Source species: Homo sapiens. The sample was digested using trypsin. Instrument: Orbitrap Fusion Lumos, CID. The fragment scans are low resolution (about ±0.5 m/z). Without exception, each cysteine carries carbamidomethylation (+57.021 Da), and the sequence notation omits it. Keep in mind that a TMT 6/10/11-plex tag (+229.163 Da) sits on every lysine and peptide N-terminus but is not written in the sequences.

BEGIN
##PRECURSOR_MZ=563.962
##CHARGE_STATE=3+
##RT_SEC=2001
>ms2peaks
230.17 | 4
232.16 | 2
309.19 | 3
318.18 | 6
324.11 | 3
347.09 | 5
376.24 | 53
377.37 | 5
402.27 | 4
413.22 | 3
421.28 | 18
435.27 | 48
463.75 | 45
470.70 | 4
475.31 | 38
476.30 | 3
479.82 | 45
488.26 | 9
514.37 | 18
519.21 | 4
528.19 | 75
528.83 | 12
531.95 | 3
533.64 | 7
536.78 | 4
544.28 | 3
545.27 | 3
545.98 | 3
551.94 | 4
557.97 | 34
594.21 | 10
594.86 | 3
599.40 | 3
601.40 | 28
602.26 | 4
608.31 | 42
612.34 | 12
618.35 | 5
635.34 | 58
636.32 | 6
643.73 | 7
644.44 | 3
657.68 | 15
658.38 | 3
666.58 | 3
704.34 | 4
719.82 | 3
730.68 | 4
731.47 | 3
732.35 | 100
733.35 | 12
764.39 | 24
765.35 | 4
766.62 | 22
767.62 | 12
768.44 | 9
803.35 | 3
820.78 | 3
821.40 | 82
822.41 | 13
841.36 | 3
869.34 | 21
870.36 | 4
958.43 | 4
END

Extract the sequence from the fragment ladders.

The precursor is at m/z 563.962, its charge is 3+, and its neutral mass is 1688.864 Da.

For the y series, read from the C-terminus and start from water plus a proton (19.018):
y1 376.24: +357.22 = K(+229.16)
y2 475.31: +99.07 = V
y3 635.34: +160.03 = C(+57.02)
y4 764.39: +129.05 = E
y5 821.40: +57.01 = G
y6 958.43: +137.03 = H
Difference between MH+ and the last y ion: 731.44 = unidentified residues

b series read N-terminus first; origin at a proton (1.007):
b2 488.26: +487.25 = a gap consistent with E + E, after taking off the terminal +229.16
b3 601.40: +113.14 = L/I
b4 732.35: +130.95 = M
b5 869.34: +136.99 = H

What the steps support is <gap 487.25>LMHGECVK; they leave the rest open. Any L could be I.

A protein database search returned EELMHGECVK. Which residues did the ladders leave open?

487.25: [TMT6plex]-EE, 487.248 by calculation
Peptide mass: 1688.863 Da (calculated).

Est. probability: 0.99
Matched peaks:
* 376.24 = y1 +K
* 475.31 = y2 +V
* 635.34 = y3 +C
* 318.18 = y3++
* 764.39 = y4 +E
* 821.40 = y5 +G
* 958.43 = y6 +H
* 479.82 = y6++
* 545.27 = y7++ +M
* 488.26 = b2 +EE
* 601.40 = b3 +L
* 732.35 = b4 +M
* 869.34 = b5 +H
* 435.27 = b5++
* 463.75 = b6++ +G
* 528.19 = b7++ +E
* 608.31 = b8++ +C
* 618.35 = y3-NH3
* 803.35 = y5-H2O
* 557.97 = prec-H2O+++
* 377.37 = y1 M+1
* 476.30 = y2 M+1
* 602.26 = b3 M+1
* 636.32 = y3 M+1
* 733.35 = b4 M+1
* 765.35 = y4 M+1
* 822.41 = y5 M+1
* 870.36 = b5 M+1